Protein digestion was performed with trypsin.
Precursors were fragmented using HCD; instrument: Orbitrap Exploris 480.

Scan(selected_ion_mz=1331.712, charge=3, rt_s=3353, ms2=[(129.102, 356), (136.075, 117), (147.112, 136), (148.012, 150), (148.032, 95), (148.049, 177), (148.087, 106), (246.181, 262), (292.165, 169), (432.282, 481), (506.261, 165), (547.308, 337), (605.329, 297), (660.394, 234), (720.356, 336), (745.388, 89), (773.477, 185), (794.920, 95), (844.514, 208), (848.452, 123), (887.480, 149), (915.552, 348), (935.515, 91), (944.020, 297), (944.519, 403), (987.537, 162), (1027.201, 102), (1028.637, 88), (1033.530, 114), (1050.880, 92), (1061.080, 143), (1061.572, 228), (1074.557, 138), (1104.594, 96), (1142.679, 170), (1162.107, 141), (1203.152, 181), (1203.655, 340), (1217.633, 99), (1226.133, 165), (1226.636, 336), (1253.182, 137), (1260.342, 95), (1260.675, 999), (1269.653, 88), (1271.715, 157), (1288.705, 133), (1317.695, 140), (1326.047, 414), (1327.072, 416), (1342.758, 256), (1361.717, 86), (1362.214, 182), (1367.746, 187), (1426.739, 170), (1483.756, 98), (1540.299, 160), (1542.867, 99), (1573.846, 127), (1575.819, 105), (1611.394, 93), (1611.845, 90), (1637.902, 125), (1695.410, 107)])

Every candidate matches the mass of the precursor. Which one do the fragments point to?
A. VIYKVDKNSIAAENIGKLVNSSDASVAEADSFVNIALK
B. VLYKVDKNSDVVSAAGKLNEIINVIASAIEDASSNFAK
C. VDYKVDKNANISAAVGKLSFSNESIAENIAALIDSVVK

C, that is, VDYKVDKNANISAAVGKLSFSNESIAENIAALIDSVVK. Totals of matched b and y ions: 1 for A, 2 for B and 29 for C.

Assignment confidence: 99%
Fragment ions: 129.102 -> y(1)-H2O | 136.075 -> Imm-Y | 147.112 -> y(1) | 246.181 -> y(2) | 292.165 -> internal-YK | 432.282 -> y(4) | 506.261 -> b(4) | 547.308 -> y(5) | 605.329 -> b(5) | 660.394 -> y(6) | 720.356 -> b(6) | 745.388 -> b(14)^2 | 773.477 -> y(7) | 794.920 -> b(15)^2 | 844.514 -> y(8) | 848.452 -> b(7) | 887.480 -> b(17)^2 | 915.552 -> y(9) | 935.515 -> b(18)-NH3^2 | 944.020 -> b(18)^2 | 944.519 -> b(18)^2+i | 987.537 -> b(19)^2 | 1028.637 -> y(10) | 1033.530 -> b(9) | 1061.080 -> b(20)^2 | 1104.594 -> b(21)^2 | 1142.679 -> y(11) | 1203.152 -> y(23)^2 | 1203.655 -> y(23)^2+i | 1226.133 -> b(23)^2 | 1226.636 -> b(23)^2+i | 1260.342 -> y(36)^3 | 1269.653 -> b(24)^2 | 1271.715 -> y(12) | 1326.047 -> p-NH3^3 | 1342.758 -> y(13) | 1361.717 -> b(26)^2 | 1362.214 -> b(26)^2+i | 1542.867 -> y(15)